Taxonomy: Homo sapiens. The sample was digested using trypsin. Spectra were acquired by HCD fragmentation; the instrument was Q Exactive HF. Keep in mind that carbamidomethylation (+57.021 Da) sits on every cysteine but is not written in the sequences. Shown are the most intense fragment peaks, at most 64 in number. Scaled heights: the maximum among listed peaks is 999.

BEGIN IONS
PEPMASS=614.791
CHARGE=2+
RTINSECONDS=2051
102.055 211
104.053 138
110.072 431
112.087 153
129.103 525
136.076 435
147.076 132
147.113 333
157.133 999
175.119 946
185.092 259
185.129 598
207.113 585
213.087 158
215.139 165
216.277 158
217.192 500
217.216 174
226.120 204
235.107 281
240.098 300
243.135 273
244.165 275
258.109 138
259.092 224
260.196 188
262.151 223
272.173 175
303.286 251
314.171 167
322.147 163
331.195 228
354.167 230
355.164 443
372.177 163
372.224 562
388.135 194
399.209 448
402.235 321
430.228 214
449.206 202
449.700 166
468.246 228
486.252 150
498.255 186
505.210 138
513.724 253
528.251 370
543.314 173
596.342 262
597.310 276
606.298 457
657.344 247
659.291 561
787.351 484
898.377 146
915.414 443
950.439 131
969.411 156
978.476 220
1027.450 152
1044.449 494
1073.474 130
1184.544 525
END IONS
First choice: ALEQQMESHR
Posterior probability: 99%
Next best: nothing close
Modifications: none | Formula: C49H81N17O18S | Explained intensity: 38% | Cleavages seen: 7 of 9 | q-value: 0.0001 | Protein match: Kinesin heavy chain isoform 5C (KIF5C, O60282) | Neutral mass: 1227.567 Da | Order not fixed by the main ion series: A1-L2, S8-H9
Fragment ions: 102.055 (Imm-E), 104.053 (Imm-M), 110.072 (Imm-H), 112.087 (Imm-R-NH3), 157.133 (a2), 175.119 (y1), 185.129 (b2), 314.171 (b3), 399.209 (y3), 449.206 (y7-H2O²⁺), 449.700 (y7-NH3²⁺), 513.724 (y8-H2O²⁺), 528.251 (y4), 659.291 (y5), 787.351 (y6), 898.377 (y7-NH3), 915.414 (y7), 1044.449 (y8)